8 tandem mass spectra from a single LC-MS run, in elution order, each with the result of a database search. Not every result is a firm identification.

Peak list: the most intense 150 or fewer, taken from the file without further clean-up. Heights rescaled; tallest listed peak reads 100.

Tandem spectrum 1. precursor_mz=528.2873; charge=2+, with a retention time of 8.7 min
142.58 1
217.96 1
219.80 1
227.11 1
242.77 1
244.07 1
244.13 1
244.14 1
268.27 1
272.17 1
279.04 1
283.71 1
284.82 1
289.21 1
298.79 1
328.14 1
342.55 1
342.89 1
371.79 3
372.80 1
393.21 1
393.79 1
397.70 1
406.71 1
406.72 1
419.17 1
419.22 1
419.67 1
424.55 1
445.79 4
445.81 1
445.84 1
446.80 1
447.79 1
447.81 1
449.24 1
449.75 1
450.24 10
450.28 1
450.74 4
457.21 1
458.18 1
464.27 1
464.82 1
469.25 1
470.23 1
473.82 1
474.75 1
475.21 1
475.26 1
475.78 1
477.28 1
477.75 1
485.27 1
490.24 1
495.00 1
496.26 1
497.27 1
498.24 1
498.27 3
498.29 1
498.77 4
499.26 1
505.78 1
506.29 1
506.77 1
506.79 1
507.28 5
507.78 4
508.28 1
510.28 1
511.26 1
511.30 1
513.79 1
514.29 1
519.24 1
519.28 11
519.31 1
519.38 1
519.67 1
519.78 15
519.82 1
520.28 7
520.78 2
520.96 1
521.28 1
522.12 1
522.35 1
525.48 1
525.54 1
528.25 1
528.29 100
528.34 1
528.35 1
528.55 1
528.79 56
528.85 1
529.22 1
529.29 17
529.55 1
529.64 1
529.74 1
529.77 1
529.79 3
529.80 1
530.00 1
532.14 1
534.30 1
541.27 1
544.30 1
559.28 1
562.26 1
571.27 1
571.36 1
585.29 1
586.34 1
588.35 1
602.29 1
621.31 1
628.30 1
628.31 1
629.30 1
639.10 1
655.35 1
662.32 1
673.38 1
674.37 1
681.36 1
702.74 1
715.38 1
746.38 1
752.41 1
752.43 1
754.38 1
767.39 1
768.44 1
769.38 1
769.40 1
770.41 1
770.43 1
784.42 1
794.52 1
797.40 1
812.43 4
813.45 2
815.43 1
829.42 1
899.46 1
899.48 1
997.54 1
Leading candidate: SRPETGRPR
ID confidence: possible
Marked peaks:
227.11: b2-NH3
244.14: b2
272.17: y2
406.72: y7^2
470.23: b4
519.28: p-H2O^2
519.78: p-NH3^2
520.28: p-NH3^2+i
520.78: p-NH3^2+2i
521.28: p-NH3^2+3i
528.29: p^2
541.27: int(PETGR)
571.27: b5
586.34: y5
628.30: b6
715.38: y6
767.39: b7-NH3
812.43: y7

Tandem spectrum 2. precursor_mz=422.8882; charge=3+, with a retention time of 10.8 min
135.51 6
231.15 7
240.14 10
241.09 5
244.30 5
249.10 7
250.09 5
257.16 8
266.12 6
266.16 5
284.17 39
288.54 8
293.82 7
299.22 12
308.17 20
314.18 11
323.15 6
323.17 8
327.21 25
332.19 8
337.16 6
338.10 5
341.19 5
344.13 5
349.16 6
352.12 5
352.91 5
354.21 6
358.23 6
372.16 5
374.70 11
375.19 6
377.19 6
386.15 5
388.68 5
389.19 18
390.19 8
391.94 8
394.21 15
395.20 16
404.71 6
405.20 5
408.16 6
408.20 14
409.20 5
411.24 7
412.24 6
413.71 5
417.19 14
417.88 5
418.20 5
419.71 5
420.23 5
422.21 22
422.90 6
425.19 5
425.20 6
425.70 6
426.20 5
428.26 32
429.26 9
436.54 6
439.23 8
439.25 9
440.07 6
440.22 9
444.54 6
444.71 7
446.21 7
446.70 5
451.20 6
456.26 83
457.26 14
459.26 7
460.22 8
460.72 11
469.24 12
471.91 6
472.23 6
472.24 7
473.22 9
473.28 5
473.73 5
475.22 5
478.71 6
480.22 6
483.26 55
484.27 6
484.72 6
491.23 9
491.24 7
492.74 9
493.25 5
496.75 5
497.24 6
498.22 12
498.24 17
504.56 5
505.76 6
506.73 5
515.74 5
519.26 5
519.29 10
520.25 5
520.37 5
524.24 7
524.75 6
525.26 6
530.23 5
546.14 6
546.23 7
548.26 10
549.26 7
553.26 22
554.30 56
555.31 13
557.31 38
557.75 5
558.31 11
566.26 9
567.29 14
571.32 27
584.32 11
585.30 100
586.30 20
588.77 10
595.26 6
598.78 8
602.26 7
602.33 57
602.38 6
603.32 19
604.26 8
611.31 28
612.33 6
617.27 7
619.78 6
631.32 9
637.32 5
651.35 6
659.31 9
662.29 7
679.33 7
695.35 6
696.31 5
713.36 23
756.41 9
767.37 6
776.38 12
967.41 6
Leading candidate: [Carbamidomethyl]-RLEEQAAQHK
ID confidence: likely
Marked peaks:
284.17: y2
299.22: a2
327.21: b2
337.16: int(AQH)
395.20: y3-NH3
408.20: int(AAQH)
409.20: int(AAQH)+i
412.24: y3
419.71: b7-NH3^2
428.26: a3
429.26: a3+i
439.23: b3-NH3
456.26: b3
457.26: b3+i
483.26: y4
484.27: y4+i
554.30: y5
555.31: y5+i
557.31: a4
558.31: a4+i
567.29: b4-H2O
585.30: b4
586.30: b4+i
695.35: b5-H2O
713.36: b5
767.37: b6-NH3

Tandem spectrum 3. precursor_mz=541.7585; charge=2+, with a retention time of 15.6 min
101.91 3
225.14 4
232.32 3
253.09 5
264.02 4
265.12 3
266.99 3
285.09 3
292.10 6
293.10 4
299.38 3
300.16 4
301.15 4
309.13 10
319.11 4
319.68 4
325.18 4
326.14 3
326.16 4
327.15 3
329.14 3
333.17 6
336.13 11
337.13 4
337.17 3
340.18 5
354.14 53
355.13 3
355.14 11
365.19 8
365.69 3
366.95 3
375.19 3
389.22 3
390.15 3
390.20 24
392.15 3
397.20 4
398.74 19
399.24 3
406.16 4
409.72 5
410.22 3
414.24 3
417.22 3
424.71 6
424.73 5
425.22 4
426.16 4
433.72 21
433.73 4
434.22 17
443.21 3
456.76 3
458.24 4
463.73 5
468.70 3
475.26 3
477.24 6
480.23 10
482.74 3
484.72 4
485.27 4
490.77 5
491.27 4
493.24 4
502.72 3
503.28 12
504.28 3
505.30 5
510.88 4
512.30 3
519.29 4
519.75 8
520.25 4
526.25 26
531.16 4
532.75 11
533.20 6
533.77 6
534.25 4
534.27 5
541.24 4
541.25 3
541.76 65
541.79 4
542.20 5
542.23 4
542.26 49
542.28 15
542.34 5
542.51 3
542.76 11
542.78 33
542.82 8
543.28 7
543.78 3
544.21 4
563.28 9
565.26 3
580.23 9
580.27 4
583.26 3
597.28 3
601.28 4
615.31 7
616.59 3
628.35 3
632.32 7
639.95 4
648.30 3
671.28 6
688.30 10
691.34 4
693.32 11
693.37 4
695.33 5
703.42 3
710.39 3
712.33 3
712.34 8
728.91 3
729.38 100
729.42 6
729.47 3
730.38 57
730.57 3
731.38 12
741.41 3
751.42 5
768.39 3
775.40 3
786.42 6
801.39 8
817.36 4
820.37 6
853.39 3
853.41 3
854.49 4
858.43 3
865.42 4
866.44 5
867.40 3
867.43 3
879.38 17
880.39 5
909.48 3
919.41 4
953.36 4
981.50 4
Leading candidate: TDHPEIGEGK
ID confidence: confident
Calculated mass: 1081.5040 Da | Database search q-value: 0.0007
Marked peaks:
326.14: a3
333.17: y3
336.13: b3-H2O
354.14: b3
355.14: b3+i
365.19: y7^2
365.69: y7^2+i
390.20: y4
397.20: int(PEIG)
424.71: y8-H2O^2
433.72: y8^2
434.22: y8^2+i
468.70: b9^2
477.24: int(HPEI)
485.27: y5-H2O
503.28: y5
504.28: y5+i
526.25: int(PEIGE)
532.75: p-H2O^2
541.76: p^2
580.23: b5
615.31: y6-NH3
632.32: y6
693.32: b6
712.34: y7-NH3
729.38: y7
730.38: y7+i
731.38: y7+2i
866.44: y8
879.38: b8
880.39: b8+i

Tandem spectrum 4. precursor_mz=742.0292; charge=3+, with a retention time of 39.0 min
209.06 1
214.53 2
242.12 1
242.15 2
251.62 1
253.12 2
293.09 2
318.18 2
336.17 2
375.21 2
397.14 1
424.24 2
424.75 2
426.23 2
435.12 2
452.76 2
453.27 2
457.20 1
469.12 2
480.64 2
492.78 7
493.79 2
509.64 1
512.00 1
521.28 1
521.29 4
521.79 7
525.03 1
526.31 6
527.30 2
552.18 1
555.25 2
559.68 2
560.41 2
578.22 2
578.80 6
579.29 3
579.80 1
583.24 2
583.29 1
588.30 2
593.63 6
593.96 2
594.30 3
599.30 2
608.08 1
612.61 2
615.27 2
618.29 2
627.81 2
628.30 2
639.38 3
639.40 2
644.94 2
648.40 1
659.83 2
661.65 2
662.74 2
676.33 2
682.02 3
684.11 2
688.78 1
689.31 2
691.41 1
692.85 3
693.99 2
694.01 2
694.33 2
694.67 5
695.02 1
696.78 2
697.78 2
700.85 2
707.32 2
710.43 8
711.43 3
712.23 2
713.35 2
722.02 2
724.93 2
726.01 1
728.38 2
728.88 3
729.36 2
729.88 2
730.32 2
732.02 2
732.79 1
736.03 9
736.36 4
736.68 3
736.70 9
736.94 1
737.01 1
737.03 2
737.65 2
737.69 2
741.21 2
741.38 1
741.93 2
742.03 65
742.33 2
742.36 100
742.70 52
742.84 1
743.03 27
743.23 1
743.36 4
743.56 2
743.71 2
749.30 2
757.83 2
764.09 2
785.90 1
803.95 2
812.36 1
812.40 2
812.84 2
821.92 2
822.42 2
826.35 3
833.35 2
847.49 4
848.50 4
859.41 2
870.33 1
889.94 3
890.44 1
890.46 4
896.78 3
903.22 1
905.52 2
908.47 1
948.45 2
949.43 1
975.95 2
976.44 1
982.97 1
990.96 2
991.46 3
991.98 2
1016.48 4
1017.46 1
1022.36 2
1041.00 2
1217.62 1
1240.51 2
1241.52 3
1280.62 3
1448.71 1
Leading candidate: SGVSDHWALDD[Carbamidomethyl]HHALHLTR
ID confidence: possible
Other possibilities: SGVSDHWALDDH[Carbamidomethyl]HALHLTR - unlikely; SGVSDHWALD[Carbamidomethyl]DHHALHLTR - unlikely
The fragments leave the site open.
Marked peaks, taking the likeliest candidate:
492.78: y8^2
526.31: y4
578.80: y9^2
583.24: b6
627.81: y10-NH3^2
639.38: y5
689.31: b12^2
692.85: y11^2
710.43: y6
711.43: y6+i
728.38: y12^2
728.88: y12^2+i
736.03: p-H2O^3
736.36: p-H2O^3+i
742.03: p^3
742.36: p^3+i
742.70: p^3+2i
743.03: p^3+3i
757.83: b13^2
812.40: y13-H2O^2
847.49: y7
848.50: y7+i
889.94: y14^2
890.44: y14^2+i
990.96: y16^2
991.46: y16^2+i
1016.48: b18-H2O^2
1240.51: b11
1241.52: b11+i

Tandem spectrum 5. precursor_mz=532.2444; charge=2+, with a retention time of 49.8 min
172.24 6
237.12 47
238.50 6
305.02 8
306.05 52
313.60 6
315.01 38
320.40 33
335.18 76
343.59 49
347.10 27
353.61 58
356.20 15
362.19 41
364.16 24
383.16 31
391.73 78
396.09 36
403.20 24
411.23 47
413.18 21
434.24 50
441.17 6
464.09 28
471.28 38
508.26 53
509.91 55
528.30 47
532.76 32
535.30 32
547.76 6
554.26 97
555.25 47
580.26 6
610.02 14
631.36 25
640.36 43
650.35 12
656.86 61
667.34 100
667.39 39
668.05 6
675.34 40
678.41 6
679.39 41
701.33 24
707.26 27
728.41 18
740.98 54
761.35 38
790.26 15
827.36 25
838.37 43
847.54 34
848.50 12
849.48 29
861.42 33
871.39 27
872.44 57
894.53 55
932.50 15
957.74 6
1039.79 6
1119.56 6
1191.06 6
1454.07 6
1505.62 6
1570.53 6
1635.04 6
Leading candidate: DSTHLIC[Carbamidomethyl]AF
ID confidence: likely
Marked peaks:
237.12: y2
413.18: a4
441.17: b4
554.26: b5
667.34: b6
827.36: b7
861.42: y7

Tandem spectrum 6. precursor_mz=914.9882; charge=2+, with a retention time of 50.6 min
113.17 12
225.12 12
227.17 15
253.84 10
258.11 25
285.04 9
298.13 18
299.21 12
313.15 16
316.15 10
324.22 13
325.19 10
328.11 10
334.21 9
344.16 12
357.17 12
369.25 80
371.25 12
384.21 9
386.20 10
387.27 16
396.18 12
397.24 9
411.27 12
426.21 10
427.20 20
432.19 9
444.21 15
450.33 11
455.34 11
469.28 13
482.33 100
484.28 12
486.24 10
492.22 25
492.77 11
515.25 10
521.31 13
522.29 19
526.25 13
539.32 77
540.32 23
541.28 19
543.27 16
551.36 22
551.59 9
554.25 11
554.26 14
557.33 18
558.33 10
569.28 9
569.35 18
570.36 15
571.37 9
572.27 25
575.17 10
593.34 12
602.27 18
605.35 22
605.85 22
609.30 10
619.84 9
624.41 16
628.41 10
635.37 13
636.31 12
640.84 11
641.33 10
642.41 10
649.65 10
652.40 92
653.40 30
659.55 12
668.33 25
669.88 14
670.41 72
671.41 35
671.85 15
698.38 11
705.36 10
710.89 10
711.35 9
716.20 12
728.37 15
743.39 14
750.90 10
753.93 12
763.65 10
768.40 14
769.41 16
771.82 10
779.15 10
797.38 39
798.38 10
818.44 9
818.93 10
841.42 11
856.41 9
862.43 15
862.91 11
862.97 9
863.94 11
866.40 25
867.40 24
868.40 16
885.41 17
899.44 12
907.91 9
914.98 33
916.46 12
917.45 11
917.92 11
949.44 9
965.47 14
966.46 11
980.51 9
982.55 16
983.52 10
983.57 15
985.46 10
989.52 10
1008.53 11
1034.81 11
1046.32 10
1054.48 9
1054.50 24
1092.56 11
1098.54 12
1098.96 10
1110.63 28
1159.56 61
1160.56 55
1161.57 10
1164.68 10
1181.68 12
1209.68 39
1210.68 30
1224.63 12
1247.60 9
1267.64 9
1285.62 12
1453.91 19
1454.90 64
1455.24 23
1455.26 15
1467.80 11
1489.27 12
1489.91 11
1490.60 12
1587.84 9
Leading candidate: LIAALSTPSQQVQESVAS
ID confidence: probable
Calculated mass: 1827.9578 Da | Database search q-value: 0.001 | Peptide ends: one end was not made by the enzyme
Marked peaks:
227.17: b2
313.15: int(PSQ)
316.15: int(ESV)
369.25: b4
482.33: b5
492.22: y5
551.36: b6-H2O
569.35: b6
602.27: y6-H2O
642.41: a7
652.40: b7-H2O
653.40: b7-H2O+i
668.33: int(PSQQVQ)
670.41: b7
671.41: b7+i
914.98: p^2
982.55: b10
1110.63: b11
1159.56: y11
1160.56: y11+i
1161.57: y11+2i
1181.68: a12
1209.68: b12
1210.68: b12+i

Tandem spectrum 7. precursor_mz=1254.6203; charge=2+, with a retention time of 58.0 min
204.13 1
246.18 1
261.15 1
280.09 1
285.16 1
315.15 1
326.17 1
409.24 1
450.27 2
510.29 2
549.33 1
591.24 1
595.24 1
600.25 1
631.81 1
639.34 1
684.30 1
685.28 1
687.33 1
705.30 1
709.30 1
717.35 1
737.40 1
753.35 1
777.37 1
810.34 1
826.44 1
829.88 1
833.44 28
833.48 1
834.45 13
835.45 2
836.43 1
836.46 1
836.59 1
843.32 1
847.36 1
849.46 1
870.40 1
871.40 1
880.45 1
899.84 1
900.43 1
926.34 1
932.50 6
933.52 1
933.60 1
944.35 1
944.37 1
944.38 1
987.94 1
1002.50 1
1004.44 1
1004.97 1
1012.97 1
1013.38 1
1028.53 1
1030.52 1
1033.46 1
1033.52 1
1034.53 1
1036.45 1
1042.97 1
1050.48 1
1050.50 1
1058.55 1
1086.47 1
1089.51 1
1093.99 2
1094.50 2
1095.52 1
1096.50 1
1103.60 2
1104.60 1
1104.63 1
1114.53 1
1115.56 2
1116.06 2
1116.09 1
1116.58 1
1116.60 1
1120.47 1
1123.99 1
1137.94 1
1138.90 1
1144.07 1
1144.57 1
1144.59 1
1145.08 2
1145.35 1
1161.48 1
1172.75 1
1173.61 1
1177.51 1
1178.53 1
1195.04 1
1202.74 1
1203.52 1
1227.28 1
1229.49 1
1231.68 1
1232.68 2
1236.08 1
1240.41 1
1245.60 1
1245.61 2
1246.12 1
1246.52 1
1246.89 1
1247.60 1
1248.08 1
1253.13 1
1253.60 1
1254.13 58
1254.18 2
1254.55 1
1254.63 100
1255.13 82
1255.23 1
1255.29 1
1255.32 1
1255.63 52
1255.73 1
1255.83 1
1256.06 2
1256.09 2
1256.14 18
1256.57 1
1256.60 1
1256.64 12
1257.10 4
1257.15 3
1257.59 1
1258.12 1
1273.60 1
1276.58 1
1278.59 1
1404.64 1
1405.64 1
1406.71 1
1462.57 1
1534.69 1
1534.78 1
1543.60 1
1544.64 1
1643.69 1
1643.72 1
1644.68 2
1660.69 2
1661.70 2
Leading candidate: YGGPPPDSVYSGVQPGIGTEVFVGK selected as M+1
ID confidence: possible
Marked peaks:
204.13: y2
450.27: y4
549.33: y5
684.30: b7
836.46: y8
870.40: b9
932.50: y9-NH3
1033.46: b10
1058.55: y21-NH3^2
1103.60: y11
1104.60: y11+i
1115.56: y22^2
1116.06: y22^2+i
1120.47: b11
1144.07: y23^2
1144.57: y23^2+i
1177.51: b12
1231.68: y12
1232.68: y12+i
1245.61: p-NH3^2
1246.12: p-NH3^2+i
1254.13: p^2
1254.63: p^2+i
1255.13: p^2+2i
1276.58: b13
1404.64: b14
1405.64: b14+i

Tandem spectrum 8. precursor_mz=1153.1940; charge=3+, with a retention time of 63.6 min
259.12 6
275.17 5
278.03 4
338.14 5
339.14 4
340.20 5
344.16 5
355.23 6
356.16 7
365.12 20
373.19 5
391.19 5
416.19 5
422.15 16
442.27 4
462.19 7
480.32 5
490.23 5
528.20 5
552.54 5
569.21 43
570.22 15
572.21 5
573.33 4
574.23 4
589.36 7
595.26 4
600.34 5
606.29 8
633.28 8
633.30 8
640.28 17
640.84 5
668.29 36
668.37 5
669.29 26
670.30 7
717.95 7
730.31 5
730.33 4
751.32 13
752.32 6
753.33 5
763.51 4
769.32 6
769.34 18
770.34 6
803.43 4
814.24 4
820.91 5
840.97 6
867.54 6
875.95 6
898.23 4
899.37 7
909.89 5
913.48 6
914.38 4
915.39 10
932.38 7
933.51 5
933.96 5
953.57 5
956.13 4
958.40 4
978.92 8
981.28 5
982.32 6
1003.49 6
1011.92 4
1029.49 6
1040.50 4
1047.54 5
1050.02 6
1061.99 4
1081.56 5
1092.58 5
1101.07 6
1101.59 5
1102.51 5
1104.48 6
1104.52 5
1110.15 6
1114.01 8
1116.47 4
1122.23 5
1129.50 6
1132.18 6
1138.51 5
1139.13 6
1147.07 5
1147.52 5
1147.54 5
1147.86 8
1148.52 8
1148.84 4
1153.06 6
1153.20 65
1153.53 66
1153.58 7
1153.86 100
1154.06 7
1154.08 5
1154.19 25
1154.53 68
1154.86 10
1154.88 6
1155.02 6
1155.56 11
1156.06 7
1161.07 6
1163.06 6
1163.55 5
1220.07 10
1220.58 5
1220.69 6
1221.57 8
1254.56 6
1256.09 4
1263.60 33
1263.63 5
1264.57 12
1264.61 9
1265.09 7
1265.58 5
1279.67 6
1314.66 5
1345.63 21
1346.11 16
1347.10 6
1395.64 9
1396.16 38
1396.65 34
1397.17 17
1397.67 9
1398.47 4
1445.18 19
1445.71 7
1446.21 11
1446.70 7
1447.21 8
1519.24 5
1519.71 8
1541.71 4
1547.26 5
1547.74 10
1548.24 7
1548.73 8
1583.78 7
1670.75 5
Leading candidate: [Carbamidomethyl]-C[Carbamidomethyl]FGFVTYSNVEEADAAMAASPHAVDGNTVELK
ID confidence: possible
Marked peaks:
365.12: b2
422.15: b3
569.21: b4
589.36: y5
668.29: b5
669.29: b5+i
670.30: b5+2i
751.32: b6-H2O
752.32: b6-H2O+i
753.33: b6-H2O+2i
769.34: b6
770.34: b6+i
914.38: b7-H2O
932.38: b7
1040.50: y21-NH3^2
1104.52: y22-H2O^2
1147.52: p-NH3^3
1147.86: p-NH3^3+i
1153.20: p^3
1153.53: p^3+i
1153.86: p^3+2i
1154.19: p^3+3i
1163.06: y23^2
1163.55: y23^2+i
1220.07: y24^2
1220.58: y24^2+i
1254.56: y25-H2O^2
1263.60: y25^2
1279.67: y12
1395.64: y27^2
1445.18: y28^2

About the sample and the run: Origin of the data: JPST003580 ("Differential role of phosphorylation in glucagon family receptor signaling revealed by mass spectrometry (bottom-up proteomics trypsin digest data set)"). organism=Homo sapiens. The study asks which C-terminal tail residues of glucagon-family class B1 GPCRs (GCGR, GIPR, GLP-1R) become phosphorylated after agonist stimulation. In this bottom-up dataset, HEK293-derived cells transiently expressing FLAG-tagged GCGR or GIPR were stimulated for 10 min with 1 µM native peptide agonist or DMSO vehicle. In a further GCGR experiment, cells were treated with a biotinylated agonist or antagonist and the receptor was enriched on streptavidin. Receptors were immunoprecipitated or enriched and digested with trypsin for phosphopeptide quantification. Sample conditions: strain: FreeStyle 293-F; material: cells; treatment: biotinylated GCGR agonist; dose: 1 µM; time: 10 min. Protease used: trypsin.